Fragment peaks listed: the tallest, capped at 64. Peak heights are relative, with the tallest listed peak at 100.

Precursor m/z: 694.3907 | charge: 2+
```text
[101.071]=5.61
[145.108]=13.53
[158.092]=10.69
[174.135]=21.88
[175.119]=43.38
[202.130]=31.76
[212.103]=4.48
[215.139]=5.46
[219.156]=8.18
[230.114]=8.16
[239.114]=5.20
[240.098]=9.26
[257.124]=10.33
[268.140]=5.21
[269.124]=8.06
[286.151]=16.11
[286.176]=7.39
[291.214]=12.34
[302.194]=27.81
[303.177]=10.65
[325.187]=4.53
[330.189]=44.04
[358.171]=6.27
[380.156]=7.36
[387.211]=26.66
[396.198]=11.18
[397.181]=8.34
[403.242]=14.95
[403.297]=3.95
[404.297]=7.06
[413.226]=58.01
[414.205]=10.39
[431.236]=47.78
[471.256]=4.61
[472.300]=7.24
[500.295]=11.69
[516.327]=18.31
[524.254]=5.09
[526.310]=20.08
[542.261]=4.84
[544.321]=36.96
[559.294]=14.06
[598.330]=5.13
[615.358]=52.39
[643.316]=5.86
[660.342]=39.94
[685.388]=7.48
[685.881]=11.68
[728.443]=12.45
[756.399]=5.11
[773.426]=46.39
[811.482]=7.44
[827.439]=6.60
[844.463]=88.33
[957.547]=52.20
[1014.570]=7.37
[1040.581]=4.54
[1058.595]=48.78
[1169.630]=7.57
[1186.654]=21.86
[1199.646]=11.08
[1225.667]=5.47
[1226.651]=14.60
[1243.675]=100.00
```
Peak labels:
mz,ion
175.12,y1
303.18,y2
559.29,y4
660.34,y5
773.43,y6
844.46,y7
1058.60,y9
1186.65,y10
202.13,b1
330.19,b2
431.24,b3
544.32,b4
615.36,b5
728.44,b6
957.55,b8
158.09,y1-NH3
286.15,y2-NH3
643.32,y5-NH3
756.40,y6-NH3
827.44,y7-NH3
1040.58,y9-H2O
1169.63,y10-NH3
413.23,b3-H2O
526.31,b4-H2O
598.33,b5-NH3
811.48,b7-H2O
174.14,a1
302.19,a2
403.24,a3
516.33,a4
685.39,prec-H2O(2+)
685.88,prec-NH3(2+)
212.10,internal QT-H2O
215.14,internal TL
230.11,internal QT
257.12,internal QQ
286.18,internal TLA
358.17,internal TQQ
471.26,internal LTQQ
101.07,imm. Q
145.11,tag ion
First choice: (+144.10)-GQTLALTQQQR
Estimated probability: 0.99
Molecular formula: C55[13C]3H102N19[15N]O19
Theoretical neutral mass: 1386.7701 Da
Backbone bonds with an ion: 10 of 10
Protein's organism: Mus musculus
Order not shown by the fragments: none

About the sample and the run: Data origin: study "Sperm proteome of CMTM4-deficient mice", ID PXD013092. Species of origin: Mus musculus. Recorded for this sample: material: sperm; itraq mix: Cmtm4 knockout and wild type. The digesting enzyme was trypsin. Instrument = Q Exactive.